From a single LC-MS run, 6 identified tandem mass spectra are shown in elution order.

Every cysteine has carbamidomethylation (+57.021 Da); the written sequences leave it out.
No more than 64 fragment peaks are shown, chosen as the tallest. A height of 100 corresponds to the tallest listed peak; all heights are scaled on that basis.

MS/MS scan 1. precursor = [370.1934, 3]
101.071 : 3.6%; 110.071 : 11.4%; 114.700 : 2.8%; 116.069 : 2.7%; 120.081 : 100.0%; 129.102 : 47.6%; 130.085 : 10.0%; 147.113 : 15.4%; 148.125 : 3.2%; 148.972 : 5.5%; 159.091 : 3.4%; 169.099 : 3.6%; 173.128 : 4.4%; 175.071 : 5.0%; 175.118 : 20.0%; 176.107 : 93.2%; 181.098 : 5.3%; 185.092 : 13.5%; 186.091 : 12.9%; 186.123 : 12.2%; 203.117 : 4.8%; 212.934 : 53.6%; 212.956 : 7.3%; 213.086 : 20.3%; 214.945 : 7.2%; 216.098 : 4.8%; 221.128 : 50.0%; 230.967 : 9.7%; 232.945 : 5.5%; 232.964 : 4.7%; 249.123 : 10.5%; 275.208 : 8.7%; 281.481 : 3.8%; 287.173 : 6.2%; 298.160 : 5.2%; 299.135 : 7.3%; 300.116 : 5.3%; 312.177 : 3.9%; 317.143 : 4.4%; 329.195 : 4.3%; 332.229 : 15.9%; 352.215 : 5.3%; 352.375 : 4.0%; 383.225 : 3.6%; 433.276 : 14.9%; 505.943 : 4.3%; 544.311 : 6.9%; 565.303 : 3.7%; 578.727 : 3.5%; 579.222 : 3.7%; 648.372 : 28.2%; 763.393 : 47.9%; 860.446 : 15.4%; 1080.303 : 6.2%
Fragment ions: 147.11 -> y1+ +K, 275.21 -> y2+ +K, 332.23 -> y3+ +G, 433.28 -> y4+ +T, 648.37 -> y6+ +SQ, 763.39 -> y7+ +D, 860.45 -> y8+ +P, 249.12 -> b2+ +FT, 129.10 -> y1-H2O+, 130.09 -> y1-NH3+, 544.31 -> y5-NH3+, 221.13 -> a2+, 185.09 -> int PD-CO, 186.12 -> int GK, 213.09 -> int PD, 216.10 -> int SQ, 287.17 -> int TGK, 299.14 -> int SQT-H2O, 300.12 -> int PDS, 317.14 -> int SQT, 101.07 -> immonium Q, 120.08 -> immonium F
Rank 1: FTPDSQTGKK
Probability: 99%
Chemical formula: C48H77N13O17
Calculated mass: 1107.5560 Da
Precursor error: +2.1 ppm
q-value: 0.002
Precursor neutral mass: 1107.558 Da
Order taken from the database: F1-T2, S5-Q6

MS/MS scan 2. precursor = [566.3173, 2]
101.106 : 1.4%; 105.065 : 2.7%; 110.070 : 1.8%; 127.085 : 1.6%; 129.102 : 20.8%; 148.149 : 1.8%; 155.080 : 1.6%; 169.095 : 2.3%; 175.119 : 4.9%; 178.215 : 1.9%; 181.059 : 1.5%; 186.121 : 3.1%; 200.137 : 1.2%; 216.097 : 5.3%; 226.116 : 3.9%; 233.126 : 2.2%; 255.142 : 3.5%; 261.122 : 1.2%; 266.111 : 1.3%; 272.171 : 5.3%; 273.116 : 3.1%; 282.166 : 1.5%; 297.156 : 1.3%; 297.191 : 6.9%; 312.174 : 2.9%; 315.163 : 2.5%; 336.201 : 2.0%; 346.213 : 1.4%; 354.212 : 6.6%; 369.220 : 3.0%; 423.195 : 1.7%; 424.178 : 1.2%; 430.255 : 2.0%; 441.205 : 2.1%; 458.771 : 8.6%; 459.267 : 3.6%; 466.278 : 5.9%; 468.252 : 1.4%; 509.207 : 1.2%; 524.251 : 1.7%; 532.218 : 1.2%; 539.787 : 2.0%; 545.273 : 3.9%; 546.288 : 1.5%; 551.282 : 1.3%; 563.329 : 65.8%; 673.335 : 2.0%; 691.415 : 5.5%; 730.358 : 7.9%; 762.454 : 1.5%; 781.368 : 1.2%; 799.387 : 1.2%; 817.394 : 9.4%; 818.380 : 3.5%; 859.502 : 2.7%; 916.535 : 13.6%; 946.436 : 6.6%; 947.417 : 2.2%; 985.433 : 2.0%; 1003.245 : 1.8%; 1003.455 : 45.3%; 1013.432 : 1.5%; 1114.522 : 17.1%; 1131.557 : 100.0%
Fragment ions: 175.12 -> y1+ +R, 272.17 -> y2+ +P, 369.22 -> y3+ +P, 466.28 -> y4+ +P, 563.33 -> y5+ +P, 282.17 -> y5++, 691.42 -> y6+ +K, 346.21 -> y6++, 762.45 -> y7+ +A, 859.50 -> y8+ +P, 430.26 -> y8++, 916.54 -> y9+ +G, 458.77 -> y9++, 216.10 -> b2+ +SQ, 273.12 -> b3+ +G, 441.21 -> b5+ +PA, 255.14 -> y2-NH3+, 546.29 -> y5-NH3+, 423.20 -> b5-H2O+, 424.18 -> b5-NH3+, 551.28 -> b6-H2O+, 226.12 -> int GPA, 297.19 -> int PAK, 354.21 -> int GPAK, 101.11 -> immonium K
Rank 1: SQGPAKPPPPR
Probability: 99%
Chemical formula: C50H82N16O14
Calculated mass: 1130.6196 Da
Precursor error: +0.4 ppm
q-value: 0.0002
Precursor neutral mass: 1130.620 Da
Order taken from the database: S1-Q2

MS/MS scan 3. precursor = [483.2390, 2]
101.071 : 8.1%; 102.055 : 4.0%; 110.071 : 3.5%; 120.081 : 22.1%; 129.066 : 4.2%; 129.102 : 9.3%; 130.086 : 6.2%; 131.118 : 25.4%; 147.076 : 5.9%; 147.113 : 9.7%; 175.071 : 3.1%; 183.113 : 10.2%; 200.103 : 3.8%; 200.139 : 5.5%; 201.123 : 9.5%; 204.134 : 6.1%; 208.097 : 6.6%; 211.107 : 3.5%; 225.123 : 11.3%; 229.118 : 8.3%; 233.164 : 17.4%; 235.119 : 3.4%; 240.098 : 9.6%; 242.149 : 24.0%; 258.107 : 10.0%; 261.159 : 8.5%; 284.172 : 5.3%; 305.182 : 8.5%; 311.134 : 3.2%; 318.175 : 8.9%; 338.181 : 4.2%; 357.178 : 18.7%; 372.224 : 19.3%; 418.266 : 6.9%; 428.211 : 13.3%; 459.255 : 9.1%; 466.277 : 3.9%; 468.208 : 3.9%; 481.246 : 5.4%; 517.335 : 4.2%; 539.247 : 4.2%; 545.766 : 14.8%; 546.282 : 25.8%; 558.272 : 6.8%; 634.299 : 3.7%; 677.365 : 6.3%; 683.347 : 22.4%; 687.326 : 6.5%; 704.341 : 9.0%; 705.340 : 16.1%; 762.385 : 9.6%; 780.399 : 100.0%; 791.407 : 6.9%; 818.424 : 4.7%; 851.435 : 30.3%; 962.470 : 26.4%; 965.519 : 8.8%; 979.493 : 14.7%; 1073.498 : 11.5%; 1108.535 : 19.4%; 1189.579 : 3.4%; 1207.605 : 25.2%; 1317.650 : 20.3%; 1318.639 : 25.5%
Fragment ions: 147.11 -> y1+ +K, 204.13 -> y2+ +G, 305.18 -> y3+ +T, 418.27 -> y4+ +L, 517.34 -> y5+ +V, 677.37 -> y6+ +C, 791.41 -> y7+ +N, 175.07 -> b2+ +SS, 129.10 -> y1-H2O+, 130.09 -> y1-NH3+, 201.12 -> y4-NH3++, 147.08 -> a2+
Rank 1: SSNCVLTGK
Probability: 90%
Chemical formula: C38H68N12O15S
Calculated mass: 964.4648 Da
Precursor error: -1.4 ppm
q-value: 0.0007
Precursor neutral mass: 964.463 Da
Order taken from the database: none

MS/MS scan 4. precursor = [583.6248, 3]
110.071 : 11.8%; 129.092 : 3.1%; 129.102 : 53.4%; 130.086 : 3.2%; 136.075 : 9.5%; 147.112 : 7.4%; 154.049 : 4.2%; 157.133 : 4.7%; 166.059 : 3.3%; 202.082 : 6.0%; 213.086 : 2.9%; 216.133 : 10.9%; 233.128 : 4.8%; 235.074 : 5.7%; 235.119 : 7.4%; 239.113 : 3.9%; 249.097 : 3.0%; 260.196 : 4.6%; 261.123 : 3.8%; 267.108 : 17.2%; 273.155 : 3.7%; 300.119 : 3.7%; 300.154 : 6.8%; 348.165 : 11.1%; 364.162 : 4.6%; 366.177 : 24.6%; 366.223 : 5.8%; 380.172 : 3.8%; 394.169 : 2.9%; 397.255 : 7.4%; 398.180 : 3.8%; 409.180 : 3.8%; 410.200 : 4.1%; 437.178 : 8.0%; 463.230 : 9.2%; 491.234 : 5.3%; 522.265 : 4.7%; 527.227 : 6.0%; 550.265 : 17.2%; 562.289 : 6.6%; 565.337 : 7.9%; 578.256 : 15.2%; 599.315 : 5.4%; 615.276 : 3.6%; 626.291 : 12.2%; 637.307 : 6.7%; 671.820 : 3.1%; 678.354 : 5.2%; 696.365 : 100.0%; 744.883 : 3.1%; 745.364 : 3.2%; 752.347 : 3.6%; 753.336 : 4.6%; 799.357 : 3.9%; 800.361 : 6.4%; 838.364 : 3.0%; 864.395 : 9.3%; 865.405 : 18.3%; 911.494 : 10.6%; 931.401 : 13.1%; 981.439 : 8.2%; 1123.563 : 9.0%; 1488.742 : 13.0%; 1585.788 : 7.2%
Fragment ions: 147.11 -> y1+ +K, 260.20 -> y2+ +L, 397.26 -> y3+ +H, 599.32 -> y5+ +SD, 696.37 -> y6+ +P, 911.49 -> y8+ +SK, 1123.56 -> y10+ +PD, 562.29 -> y10++, 1488.74 -> y13+ +HEV, 1585.79 -> y14+ +P, 261.12 -> b2+ +YP, 398.18 -> b3+ +H, 527.23 -> b4+ +E, 626.29 -> b5+ +V, 838.36 -> b7+ +PD, 129.10 -> y1-H2O+, 130.09 -> y1-NH3+, 678.35 -> y6-H2O+, 380.17 -> b3-H2O+, 233.13 -> a2+, 213.09 -> int PD, 216.13 -> int SK, 235.12 -> int PH, 239.11 -> int HE-CO, 249.10 -> int HE-H2O, 267.11 -> int HE, 300.12 -> int PDS, 348.17 -> int HEV-H2O, 364.16 -> int PHE, 366.18 -> int HEV, 437.18 -> int PSDH, 463.23 -> int PHEV, 110.07 -> immonium H, 136.08 -> immonium Y
Rank 1: YPHEVPDSKPSDHLK
Probability: 99%
Chemical formula: C78H117N21O25
Calculated mass: 1747.8529 Da
Precursor error: -0.2 ppm
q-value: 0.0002
Precursor neutral mass: 1747.853 Da
Order taken from the database: P6-D7, S8-K9, S11-D12

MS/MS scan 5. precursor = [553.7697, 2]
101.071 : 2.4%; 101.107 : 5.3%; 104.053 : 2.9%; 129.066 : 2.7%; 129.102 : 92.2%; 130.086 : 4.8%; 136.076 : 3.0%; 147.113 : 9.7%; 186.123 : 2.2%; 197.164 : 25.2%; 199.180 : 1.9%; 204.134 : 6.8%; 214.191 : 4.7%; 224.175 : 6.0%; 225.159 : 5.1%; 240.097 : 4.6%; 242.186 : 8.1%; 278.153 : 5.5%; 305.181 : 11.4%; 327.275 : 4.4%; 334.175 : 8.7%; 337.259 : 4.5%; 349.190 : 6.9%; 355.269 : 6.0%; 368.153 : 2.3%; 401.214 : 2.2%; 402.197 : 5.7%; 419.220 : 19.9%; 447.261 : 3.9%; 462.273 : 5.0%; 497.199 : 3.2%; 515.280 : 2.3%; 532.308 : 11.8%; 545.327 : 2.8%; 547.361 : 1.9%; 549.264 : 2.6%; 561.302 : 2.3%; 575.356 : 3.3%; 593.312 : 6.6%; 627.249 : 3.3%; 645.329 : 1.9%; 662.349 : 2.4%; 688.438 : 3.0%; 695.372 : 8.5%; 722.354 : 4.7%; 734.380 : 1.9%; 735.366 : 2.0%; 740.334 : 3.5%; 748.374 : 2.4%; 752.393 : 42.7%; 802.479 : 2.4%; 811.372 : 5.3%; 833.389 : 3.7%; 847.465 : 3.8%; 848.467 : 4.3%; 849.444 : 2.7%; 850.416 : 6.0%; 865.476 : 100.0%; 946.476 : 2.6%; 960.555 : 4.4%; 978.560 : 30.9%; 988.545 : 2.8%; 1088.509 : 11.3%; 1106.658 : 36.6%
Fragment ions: 147.11 -> y1+ +K, 278.15 -> y2+ +M, 349.19 -> y3+ +A, 462.27 -> y4+ +L, 593.31 -> y5+ +M, 722.35 -> y6+ +E, 850.42 -> y7+ +Q, 129.10 -> y1-H2O+, 130.09 -> y1-NH3+, 833.39 -> y7-NH3+, 240.10 -> b2-NH3+, 368.15 -> b3-NH3+, 497.20 -> b4-NH3+, 627.25 -> b5-H2O+, 740.33 -> b6-H2O+, 811.37 -> b7-H2O+, 101.07 -> a1+, 101.11 -> immonium K, 104.05 -> immonium M
Rank 1: QQQEMLAMK
Probability: 90%
Chemical formula: C45H79N13O15S2
Calculated mass: 1105.5260 Da
Precursor error: -1.0 ppm
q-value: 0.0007
Precursor neutral mass: 1105.525 Da
Order taken from the database: none

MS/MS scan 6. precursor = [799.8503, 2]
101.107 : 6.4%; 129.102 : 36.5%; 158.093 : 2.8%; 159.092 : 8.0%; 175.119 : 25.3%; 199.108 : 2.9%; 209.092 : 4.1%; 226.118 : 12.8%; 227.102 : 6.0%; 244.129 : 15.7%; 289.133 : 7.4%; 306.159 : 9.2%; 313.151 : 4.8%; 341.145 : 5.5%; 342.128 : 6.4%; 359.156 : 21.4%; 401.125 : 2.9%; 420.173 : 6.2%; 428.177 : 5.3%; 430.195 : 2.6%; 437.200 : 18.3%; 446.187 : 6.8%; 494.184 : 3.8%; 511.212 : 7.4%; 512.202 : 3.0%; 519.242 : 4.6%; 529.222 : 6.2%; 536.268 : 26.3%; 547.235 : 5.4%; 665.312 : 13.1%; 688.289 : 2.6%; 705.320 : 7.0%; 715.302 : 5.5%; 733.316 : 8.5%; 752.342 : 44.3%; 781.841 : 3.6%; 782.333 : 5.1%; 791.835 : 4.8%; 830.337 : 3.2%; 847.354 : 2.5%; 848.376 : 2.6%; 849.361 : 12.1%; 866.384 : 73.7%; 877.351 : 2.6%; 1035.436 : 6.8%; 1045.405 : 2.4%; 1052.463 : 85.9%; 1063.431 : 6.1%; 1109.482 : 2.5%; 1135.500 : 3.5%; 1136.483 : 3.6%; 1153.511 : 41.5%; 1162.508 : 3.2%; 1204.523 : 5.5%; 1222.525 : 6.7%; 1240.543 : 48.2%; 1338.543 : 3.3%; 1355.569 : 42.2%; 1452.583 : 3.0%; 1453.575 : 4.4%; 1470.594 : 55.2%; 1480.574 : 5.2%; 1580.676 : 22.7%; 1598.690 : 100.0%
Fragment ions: 175.12 -> y1+ +R, 306.16 -> y2+ +M, 437.20 -> y3+ +M, 536.27 -> y4+ +V, 665.31 -> y5+ +E, 752.34 -> y6+ +S, 866.38 -> y7+ +N, 1052.46 -> y8+ +W, 1153.51 -> y9+ +T, 1240.54 -> y10+ +S, 1355.57 -> y11+ +D, 1470.59 -> y12+ +D, 244.13 -> b2+ +KD, 359.16 -> b3+ +D, 446.19 -> b4+ +S, 547.24 -> b5+ +T, 733.32 -> b6+ +W, 847.35 -> b7+ +N, 1063.43 -> b9+ +SE, 1162.51 -> b10+ +V, 158.09 -> y1-NH3+, 289.13 -> y2-NH3+, 420.17 -> y3-NH3+, 519.24 -> y4-NH3+, 848.38 -> y7-H2O+, 849.36 -> y7-NH3+, 1035.44 -> y8-NH3+, 1135.50 -> y9-H2O+, 1136.48 -> y9-NH3+, 1222.53 -> y10-H2O+, 1338.54 -> y11-NH3+, 1452.58 -> y12-H2O+, 1453.58 -> y12-NH3+, 226.12 -> b2-H2O+, 227.10 -> b2-NH3+, 341.15 -> b3-H2O+, 342.13 -> b3-NH3+, 428.18 -> b4-H2O+, 529.22 -> b5-H2O+, 715.30 -> b6-H2O+, 830.34 -> b7-NH3+, 101.11 -> a1+, 705.32 -> a6+, 1598.69 -> parent+, 430.20 -> int NSEV, 159.09 -> immonium W
Rank 1: KDDSTWNSEVMMR
Probability: 99%
Chemical formula: C65H103N19O24S2
Calculated mass: 1597.6865 Da
Precursor error: -0.3 ppm
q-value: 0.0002
Precursor neutral mass: 1597.686 Da
Order taken from the database: none

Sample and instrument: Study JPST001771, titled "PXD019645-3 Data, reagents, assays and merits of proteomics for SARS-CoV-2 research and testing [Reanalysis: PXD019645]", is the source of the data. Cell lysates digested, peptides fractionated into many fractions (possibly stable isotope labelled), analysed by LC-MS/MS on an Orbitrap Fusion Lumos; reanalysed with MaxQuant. Sample details: material: cells. Enzyme: trypsin. Run on Orbitrap Fusion Lumos.